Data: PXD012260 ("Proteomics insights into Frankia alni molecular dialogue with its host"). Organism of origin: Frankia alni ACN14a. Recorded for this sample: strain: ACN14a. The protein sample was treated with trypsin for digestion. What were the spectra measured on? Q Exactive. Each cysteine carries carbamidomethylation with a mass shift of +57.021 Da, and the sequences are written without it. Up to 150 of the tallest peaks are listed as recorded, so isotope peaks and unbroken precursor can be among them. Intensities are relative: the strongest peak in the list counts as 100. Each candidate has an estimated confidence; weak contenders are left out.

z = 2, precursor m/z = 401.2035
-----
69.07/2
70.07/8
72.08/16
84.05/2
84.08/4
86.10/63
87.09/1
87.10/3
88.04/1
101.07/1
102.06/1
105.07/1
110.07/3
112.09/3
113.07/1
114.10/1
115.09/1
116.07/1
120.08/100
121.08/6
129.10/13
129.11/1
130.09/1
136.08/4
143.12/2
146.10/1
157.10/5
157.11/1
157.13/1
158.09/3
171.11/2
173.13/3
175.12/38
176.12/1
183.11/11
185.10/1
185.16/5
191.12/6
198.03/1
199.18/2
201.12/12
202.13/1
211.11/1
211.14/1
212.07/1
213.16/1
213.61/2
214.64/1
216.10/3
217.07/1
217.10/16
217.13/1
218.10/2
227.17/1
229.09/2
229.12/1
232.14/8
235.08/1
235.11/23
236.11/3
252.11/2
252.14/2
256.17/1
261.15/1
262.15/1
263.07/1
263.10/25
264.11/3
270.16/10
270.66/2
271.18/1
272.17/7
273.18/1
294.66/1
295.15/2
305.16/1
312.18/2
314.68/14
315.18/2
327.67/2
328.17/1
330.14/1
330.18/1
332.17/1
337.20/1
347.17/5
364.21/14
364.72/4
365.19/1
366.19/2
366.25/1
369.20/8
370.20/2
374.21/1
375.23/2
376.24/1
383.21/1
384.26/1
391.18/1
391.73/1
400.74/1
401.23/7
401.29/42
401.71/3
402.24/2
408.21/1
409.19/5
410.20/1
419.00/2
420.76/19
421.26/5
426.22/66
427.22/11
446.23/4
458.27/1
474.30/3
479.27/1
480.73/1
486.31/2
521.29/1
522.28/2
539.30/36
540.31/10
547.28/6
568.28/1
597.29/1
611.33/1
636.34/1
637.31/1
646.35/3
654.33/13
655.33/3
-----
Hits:
1. FDIGGHR (confidence 99%)
PTMs: none | Elemental formula: C35H52N12O10 | Precursor mass error: -0.6 ppm | Bonds covered: 6 of 6 | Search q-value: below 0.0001 | Order taken from the database: none
Interpreted peaks: 120.08: F immonium, 426.22: y4, 86.10: L/I immonium, 175.12: y1, 539.30: y5, 263.10: b2, 235.11: a2, 654.33: y6, 201.12: internal DI-CO, 427.22: y4 isotope, 270.16: y5++, 540.31: y5 isotope, 369.20: y3, 121.08: F immonium isotope, 409.19: y4-NH3, 655.33: y6 isotope, 112.09: R-NH3 immonium, 264.11: b2 isotope, 158.09: y1-NH3, 110.07: H immonium, 236.11: a2 isotope, 87.10: L/I immonium isotope, 252.11: internal GGH, 522.28: y5-NH3, 171.11: internal IG, 143.12: internal IG-CO, 295.15: y2-NH3, 312.18: y2, 270.66: y5++ isotope, 370.20: y3 isotope, 327.67: y6++, 213.61: y4++, 408.21: y4-H2O, 88.04: D immonium, 229.12: internal DI, 365.19: internal IGGH, 157.11: y1-H2O, 637.31: y6-NH3, 410.20: y4-NH3 isotope, 176.12: y1 isotope, 129.11: R immonium, 202.13: internal DI-CO isotope